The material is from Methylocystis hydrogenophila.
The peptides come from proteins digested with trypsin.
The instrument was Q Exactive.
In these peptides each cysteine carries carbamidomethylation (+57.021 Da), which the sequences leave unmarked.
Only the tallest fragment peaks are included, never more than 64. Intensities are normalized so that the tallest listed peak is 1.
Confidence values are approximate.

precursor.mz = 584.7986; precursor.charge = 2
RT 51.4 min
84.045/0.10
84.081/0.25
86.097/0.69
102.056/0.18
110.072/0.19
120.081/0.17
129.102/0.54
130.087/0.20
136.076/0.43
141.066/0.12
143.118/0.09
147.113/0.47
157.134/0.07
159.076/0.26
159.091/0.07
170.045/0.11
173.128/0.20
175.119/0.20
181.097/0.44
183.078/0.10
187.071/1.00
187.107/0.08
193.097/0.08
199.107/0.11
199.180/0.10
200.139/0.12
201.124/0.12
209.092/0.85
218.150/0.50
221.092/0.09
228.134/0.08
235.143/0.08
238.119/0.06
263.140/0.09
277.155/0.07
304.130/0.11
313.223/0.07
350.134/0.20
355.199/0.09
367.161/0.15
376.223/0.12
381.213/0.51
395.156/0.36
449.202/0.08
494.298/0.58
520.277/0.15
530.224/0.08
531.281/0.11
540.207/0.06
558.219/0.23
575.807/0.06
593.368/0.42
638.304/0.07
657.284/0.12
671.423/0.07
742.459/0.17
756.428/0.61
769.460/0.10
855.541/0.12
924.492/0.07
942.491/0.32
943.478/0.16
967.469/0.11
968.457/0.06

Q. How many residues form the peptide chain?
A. Number of residues: 10.

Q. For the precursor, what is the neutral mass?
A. That works out to 1167.583 Da: (m/z − 1.00728) × 2.

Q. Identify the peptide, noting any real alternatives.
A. EPGEYVLYAK [firm, 99%]

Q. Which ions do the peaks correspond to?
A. y(1)+ (147.11), y(2)+ (218.15), y(3)+ (381.21), y(4)+ (494.30), y(5)+ (593.37), y(6)+ (756.43), y(8)+ (942.49), y(9)++ (520.28), y(1)-H2O+ (129.10), y(1)-NH3+ (130.09), y(2)-H2O+ (200.14), y(2)-NH3+ (201.12), b(2)-H2O+ (209.09), b(4)-H2O+ (395.16), b(5)-H2O+ (558.22), b(6)-H2O+ (657.28), a(1)+ (102.06), a(2)+ (199.11), GE-CO internal (159.08), GE internal (187.07), YV-CO internal (235.14), YV internal (263.14), LY internal (277.16), GEY internal (350.13), YVL internal (376.22), GEYV internal (449.20), imm E-H2O (84.05), imm K-NH3 (84.08), imm L/I (86.10), imm Y (136.08)

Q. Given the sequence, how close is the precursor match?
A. We calculate m/z 584.7979, so the error is +1.2 ppm.